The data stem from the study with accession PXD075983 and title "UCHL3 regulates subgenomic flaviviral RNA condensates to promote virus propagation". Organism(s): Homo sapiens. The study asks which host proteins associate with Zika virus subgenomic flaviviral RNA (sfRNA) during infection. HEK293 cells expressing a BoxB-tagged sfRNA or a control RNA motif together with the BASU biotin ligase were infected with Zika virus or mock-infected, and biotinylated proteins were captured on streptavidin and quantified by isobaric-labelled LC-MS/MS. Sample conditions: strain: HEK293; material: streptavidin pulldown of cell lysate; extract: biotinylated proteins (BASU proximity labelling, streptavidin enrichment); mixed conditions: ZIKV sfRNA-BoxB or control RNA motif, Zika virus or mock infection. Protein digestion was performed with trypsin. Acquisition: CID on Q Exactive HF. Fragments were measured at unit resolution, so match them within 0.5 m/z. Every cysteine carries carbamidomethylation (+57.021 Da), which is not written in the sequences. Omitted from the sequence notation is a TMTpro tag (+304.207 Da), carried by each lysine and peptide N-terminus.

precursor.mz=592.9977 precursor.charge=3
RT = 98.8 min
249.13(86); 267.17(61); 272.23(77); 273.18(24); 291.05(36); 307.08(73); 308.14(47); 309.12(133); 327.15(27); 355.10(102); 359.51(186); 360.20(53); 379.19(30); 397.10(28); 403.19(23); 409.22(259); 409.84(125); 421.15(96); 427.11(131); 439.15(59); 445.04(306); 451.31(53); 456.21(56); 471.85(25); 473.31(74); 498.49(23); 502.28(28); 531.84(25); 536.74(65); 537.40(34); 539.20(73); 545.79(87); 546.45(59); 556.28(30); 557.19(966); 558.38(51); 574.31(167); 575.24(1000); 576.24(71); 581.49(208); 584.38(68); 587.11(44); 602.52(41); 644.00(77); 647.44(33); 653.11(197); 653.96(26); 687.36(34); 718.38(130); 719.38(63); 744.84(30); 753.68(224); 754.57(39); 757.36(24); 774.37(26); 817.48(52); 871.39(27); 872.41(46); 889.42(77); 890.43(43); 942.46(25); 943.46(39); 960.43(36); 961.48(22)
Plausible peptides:
1) ALSAAVADSLTNSPR (high, 99%)
Mods: only the fixed ones | Calculated mass: 1775.9702 Da | Error: +0.6 ppm | Cleavages seen: 9 of 14 | Protein: Genetic suppressor element 1 (GSE1, Q14687) | Taxon: Homo sapiens
Labelled peaks:
- y2, 272.23
- b6++, 409.22
- b7++, 445.04
- y4-NH3, 456.21
- y4, 473.31
- b8++, 502.28
- b9++, 545.79
- y5-H2O, 556.28
- y5, 574.31
- b4, 647.44
- b11++, 653.11
- y6, 687.36
- b5, 718.38
- b5 M+1, 719.38
- b13++, 753.68
- y7, 774.37
- b6, 817.48
- y8, 889.42
- y8 M+1, 890.43
- y9, 960.43
- y9 M+1, 961.48